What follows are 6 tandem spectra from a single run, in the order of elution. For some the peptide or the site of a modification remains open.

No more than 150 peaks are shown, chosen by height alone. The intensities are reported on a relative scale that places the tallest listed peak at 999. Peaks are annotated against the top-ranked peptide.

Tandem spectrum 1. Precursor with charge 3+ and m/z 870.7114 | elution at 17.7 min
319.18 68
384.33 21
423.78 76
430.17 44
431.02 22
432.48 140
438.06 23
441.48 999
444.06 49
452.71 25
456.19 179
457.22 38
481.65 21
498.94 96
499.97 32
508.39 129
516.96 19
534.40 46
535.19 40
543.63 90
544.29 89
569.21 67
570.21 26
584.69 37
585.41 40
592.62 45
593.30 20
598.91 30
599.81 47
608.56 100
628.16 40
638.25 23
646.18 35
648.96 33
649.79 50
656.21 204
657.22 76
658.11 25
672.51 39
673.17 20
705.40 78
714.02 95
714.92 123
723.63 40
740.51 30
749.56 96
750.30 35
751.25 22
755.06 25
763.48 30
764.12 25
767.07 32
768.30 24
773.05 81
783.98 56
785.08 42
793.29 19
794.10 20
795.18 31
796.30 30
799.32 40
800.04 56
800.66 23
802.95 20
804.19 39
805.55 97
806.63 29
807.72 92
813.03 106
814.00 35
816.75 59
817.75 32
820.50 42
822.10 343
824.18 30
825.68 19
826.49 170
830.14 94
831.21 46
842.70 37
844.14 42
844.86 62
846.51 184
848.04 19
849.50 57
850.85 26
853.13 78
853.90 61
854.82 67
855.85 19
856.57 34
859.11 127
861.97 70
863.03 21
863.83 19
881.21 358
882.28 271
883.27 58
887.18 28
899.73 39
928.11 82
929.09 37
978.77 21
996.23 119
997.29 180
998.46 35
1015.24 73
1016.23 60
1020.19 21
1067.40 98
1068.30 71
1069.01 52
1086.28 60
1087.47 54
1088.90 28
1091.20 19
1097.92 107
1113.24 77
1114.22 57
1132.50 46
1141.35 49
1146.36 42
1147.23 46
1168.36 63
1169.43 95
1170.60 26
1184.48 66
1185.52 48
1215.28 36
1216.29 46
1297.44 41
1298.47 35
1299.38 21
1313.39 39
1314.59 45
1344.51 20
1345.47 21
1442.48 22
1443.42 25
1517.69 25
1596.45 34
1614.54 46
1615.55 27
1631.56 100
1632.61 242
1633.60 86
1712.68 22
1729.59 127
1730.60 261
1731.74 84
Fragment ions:
mz,ion
319.18,y3
430.17,b2
441.48,y8^2
456.19,y4
457.22,y4 13C
543.63,b9-98^2
569.21,y5
570.21,y5 13C
646.18,b4
656.21,y6
657.22,y6 13C
714.02,y13^2
749.56,y14^2
807.72,b13^2
813.03,b5 or y15^2
830.14,b6-98
831.21,b6-98 13C
881.21,y8
887.18,b7-98
928.11,b6
929.09,b6 13C
996.23,y9
1015.24,b8-98
1016.23,b8-98 13C
1067.40,y10
1068.30,y10 13C
1086.28,b9-98
1097.92,b19-98^2
1113.24,b8
1114.22,b8 13C
1168.36,y11
1169.43,b21-98^2
1184.48,b9
1185.52,b9 13C
1297.44,y12
1298.47,y12 13C
1313.39,b10
1344.51,b11-98
1345.47,b11-98 13C
1442.48,b11
1614.54,b13
1615.55,b13 13C
1631.56,b14-98
1729.59,b14
Best hit: [TMT6plex]-AESES[Phospho]DGQAEETADPQSLHSGR (85%); or [TMT6plex]-AES[Phospho]ESDGQAEETADPQSLHSGR (10%)
The site of the modification is ambiguous.
Chemical formula: C98[13C]4H162N30[15N]O47P
Species: Mus musculus
Observed mass: 2609.112 Da

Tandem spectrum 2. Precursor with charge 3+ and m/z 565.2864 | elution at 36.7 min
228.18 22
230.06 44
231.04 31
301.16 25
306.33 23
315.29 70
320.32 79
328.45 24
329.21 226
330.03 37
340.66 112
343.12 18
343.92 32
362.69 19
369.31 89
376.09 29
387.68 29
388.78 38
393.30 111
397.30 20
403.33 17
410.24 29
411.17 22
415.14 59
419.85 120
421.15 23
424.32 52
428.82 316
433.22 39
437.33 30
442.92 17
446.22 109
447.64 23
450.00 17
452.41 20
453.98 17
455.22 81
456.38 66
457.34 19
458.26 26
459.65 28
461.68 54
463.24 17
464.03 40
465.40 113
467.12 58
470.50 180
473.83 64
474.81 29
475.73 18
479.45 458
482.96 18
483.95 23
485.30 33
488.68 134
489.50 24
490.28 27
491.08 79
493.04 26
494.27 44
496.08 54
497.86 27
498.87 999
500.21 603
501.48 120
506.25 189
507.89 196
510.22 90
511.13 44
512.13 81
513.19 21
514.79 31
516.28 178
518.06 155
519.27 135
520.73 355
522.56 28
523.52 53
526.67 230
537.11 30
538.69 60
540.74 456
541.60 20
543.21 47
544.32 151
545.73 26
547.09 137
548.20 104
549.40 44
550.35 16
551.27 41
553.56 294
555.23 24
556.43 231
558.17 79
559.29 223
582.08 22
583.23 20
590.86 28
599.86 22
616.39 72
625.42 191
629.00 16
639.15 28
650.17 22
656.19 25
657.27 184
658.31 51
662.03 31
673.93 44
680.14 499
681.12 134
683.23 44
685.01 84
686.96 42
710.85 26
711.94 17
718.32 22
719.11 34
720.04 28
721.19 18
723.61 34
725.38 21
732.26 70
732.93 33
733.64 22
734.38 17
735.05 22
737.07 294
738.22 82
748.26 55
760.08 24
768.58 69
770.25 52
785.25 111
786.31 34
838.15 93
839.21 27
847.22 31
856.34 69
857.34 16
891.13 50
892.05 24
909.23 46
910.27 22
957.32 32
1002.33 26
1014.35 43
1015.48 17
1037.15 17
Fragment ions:
mz,ion
329.21,y3
340.66,y6^2
369.31,y7^2
419.85,y8^2
428.82,b6^2
446.22,y9-18^2
455.22,y9^2
479.45,b7^2
496.08,y4
498.87,b8-18^2
507.89,b8^2
510.22,y10-18^2
556.43,b9^2
558.17,b3
559.29,p-18^3
657.27,b4
658.31,b4 13C
680.14,y6
681.12,y6 13C
737.07,y7
738.22,y7 13C
785.25,b5
786.31,b5 13C
838.15,y8
839.21,y8 13C
856.34,b6
857.34,b6 13C
909.23,y9
910.27,y9 13C
Best hit: [TMT6plex]-LQSVQATGPSS[Phospho]PGR (85%); or [TMT6plex]-LQSVQATGPS[Phospho]SPGR (10%)
The site of the modification is ambiguous.
Chemical formula: C65[13C]4H118N20[15N]O26P
Species: Mus musculus
Observed mass: 1692.837 Da

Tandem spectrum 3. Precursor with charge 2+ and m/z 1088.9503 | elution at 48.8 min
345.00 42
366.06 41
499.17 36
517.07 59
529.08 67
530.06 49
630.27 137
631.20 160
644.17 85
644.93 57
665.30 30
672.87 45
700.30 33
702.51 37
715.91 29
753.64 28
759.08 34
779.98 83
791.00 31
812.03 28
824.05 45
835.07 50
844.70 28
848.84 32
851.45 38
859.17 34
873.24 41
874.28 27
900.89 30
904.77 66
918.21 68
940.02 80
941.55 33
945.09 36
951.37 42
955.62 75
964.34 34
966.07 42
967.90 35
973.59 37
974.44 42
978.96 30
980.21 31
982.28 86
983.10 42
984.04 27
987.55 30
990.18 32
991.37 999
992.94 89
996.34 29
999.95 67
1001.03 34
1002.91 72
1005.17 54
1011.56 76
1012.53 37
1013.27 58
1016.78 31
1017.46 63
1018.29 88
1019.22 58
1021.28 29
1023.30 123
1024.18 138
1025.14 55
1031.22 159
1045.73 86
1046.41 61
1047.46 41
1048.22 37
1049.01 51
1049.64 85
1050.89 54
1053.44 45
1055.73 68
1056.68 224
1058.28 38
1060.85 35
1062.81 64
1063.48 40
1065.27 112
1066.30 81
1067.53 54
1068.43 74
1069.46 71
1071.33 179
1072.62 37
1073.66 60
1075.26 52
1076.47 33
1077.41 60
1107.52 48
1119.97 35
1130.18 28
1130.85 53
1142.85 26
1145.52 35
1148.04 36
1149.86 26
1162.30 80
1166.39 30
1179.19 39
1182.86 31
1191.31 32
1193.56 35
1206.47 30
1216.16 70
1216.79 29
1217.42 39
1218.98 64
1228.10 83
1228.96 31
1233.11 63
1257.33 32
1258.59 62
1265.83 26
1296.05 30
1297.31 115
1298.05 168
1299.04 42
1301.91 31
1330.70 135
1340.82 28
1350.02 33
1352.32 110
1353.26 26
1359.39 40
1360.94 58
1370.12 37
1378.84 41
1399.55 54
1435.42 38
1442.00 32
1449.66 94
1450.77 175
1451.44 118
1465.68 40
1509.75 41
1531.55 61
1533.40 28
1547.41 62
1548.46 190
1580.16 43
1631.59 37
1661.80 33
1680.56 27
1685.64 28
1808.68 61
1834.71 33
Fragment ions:
mz,ion
345.00,b1
499.17,b3-18
517.07,b3
529.08,y5
630.27,b4
644.17,y6
940.02,y8
1352.32,y12-98
1353.26,y12-98 13C
1435.42,b11-98
1449.66,y13-98
1533.40,b11
1547.41,y13
1834.71,b14
Best hit: [TMT6plex]-DATIPVES[Phospho]DT[Phospho]DDEGAPR (90%)
Chemical formula: C80[13C]4H136N21[15N]O41P2
Species: Mus musculus
Observed mass: 2175.886 Da

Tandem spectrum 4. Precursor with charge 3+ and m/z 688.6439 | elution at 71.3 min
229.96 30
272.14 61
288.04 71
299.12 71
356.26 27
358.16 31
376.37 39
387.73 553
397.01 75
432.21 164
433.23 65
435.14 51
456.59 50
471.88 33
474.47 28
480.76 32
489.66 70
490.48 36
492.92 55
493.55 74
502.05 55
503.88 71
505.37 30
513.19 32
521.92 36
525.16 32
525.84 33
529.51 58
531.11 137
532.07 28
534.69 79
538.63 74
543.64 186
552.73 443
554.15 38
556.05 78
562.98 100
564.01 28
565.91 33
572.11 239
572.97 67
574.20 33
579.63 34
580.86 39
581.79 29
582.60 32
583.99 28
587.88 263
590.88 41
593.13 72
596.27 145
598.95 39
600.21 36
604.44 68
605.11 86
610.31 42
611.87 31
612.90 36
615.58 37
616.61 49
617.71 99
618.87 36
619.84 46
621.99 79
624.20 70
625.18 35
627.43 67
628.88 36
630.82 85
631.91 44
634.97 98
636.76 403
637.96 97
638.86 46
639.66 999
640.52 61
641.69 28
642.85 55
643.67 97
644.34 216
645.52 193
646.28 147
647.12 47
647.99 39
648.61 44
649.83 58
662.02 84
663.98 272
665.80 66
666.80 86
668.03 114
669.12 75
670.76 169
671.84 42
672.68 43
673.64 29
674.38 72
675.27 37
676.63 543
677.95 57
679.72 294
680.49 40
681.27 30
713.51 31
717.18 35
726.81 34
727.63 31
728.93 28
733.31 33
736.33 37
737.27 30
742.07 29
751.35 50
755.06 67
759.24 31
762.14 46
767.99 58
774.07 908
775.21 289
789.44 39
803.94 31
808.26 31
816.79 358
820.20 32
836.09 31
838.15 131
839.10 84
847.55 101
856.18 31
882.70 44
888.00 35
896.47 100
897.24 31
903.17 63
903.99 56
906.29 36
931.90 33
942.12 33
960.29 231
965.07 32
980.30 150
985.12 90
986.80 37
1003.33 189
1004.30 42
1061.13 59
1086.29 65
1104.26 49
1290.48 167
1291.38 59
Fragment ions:
mz,ion
272.14,y2
387.73,y6^2
432.21,y3
433.23,y3 13C
531.11,y9^2
543.64,b8-18^2
552.73,b8^2
572.11,b9-18^2
605.11,y10^2
636.76,b10-18^2
774.07,y6
775.21,y6 13C
816.79,b13^2
896.47,b15-98^2
960.29,y8
1003.33,b7
1004.30,b7 13C
1290.48,b10
Best hit: [TMT6plex]-ASSVTT[Phospho]FTGEPNMC[Carbamidomethyl]PR (30%); or [TMT6plex]-ASS[Phospho]VTTFTGEPNMC[Carbamidomethyl]PR (30%); or [TMT6plex]-AS[Phospho]SVTTFTGEPNMC[Carbamidomethyl]PR (20%); or [TMT6plex]-ASSVT[Phospho]TFTGEPNMC[Carbamidomethyl]PR (15%)
The site of the modification is ambiguous.
Species: Mus musculus
Observed mass: 2062.910 Da

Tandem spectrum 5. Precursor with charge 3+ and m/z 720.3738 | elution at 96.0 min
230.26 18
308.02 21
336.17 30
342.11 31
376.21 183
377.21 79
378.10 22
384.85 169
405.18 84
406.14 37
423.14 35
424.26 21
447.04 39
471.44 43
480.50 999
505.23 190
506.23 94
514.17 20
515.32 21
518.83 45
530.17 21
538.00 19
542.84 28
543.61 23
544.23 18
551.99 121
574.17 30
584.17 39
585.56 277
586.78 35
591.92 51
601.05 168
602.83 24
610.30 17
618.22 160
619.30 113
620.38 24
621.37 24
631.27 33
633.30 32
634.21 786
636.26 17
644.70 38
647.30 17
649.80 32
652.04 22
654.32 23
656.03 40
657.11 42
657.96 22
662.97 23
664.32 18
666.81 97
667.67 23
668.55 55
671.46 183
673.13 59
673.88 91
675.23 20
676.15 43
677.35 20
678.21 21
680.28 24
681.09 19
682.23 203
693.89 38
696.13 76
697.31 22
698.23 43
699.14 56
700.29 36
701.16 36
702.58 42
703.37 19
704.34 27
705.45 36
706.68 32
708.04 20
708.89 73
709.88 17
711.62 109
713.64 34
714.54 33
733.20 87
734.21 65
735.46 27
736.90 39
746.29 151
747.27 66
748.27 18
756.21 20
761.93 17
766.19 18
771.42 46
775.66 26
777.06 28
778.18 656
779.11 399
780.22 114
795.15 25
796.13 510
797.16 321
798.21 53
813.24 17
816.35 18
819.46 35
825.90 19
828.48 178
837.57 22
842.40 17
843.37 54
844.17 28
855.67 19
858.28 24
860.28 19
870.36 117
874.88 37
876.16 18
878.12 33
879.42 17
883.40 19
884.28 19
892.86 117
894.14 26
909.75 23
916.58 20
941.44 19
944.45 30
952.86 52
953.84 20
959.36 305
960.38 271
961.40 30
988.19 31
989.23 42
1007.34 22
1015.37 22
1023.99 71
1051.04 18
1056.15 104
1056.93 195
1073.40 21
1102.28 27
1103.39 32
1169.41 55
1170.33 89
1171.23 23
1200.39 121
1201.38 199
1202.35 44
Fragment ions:
mz,ion
376.21,y1
480.50,y6^2
505.23,y2
551.99,b9-98^2
584.17,a3
585.56,y8^2
601.05,b9^2 or y3-17
618.22,y3
634.21,y9^2
682.23,y10^2
698.23,b5-98
733.20,y4
778.18,b5-18
779.11,b5-18 13C
796.13,b5
797.16,b5 13C
959.36,y6
1200.39,b9
Best hit: [TMT6plex]-SQS[Phospho]PSPPPLPEDLEK[TMT6plex] (85%); or [TMT6plex]-SQSPS[Phospho]PPPLPEDLEK[TMT6plex] (10%)
The site of the modification is ambiguous.
Chemical formula: C87[13C]8H154N19[15N]2O33P
Species: Mus musculus
Observed mass: 2158.100 Da

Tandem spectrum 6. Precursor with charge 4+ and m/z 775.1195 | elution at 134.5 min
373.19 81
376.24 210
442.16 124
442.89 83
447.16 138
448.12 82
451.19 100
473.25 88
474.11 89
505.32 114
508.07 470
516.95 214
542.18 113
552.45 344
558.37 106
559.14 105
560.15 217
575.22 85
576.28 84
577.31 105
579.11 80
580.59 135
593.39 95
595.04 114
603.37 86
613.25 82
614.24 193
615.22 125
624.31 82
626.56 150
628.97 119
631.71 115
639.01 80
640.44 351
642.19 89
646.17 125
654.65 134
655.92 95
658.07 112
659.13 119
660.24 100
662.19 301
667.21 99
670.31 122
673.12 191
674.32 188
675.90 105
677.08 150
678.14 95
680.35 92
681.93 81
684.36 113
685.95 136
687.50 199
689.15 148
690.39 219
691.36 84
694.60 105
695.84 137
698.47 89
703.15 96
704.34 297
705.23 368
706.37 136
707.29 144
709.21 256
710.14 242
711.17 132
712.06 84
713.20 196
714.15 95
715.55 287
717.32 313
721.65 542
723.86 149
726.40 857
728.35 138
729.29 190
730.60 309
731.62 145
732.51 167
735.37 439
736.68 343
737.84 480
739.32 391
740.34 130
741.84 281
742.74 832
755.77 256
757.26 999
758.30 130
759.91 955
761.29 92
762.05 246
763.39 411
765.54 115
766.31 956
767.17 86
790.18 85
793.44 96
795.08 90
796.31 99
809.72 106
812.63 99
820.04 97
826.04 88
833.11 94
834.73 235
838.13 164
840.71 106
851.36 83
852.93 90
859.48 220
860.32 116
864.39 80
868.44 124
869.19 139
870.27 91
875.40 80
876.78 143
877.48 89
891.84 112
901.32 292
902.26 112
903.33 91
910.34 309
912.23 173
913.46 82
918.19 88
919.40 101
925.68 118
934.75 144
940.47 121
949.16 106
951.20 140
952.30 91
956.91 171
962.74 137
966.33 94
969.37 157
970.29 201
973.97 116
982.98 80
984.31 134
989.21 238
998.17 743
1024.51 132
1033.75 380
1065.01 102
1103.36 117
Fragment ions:
mz,ion
542.18,y5
640.44,y12^2
709.21,y6
763.39,y15-98^2
795.08,b13^2
910.34,b15^2
919.40,b7
940.47,y9-98
998.17,y18^2
1033.75,y19^2
Best hit: [TMT6plex]-AELAMSSLAGWQNETPSGSLES[Phospho]PAQAR (70%); or [TMT6plex]-AELAMSSLAGWQNETPSGS[Phospho]LESPAQAR (15%); or [TMT6plex]-AELAMSSLAGWQNETPS[Phospho]GSLESPAQAR (10%)
The site of the modification is ambiguous.
Species: Mus musculus
Observed mass: 3096.449 Da

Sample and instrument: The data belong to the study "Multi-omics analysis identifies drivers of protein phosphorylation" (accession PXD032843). Sample organism: Mus musculus. Urea lysis, reduction/alkylation, Lys-C/trypsin digestion, TMT16plex (heart, kidney) or TMT11plex (liver) labelling with pooled reference channel, Fe-NTA phosphopeptide enrichment; nanoLC on Orbitrap Eclipse/Lumos, SPS-MS3, FAIMS. Sample conditions: strain: Collaborative Cross strains (mixed in multiplex); material: liver; treatment: fasted 6 hours; extract: Fe-NTA phosphopeptide enrichment; multiplexed samples: male and female mice of 58 Collaborative Cross strains plus pooled reference. The sample was digested using trypsin. Fragmentation type: CID. The fragment scans are low resolution (about ±0.5 m/z).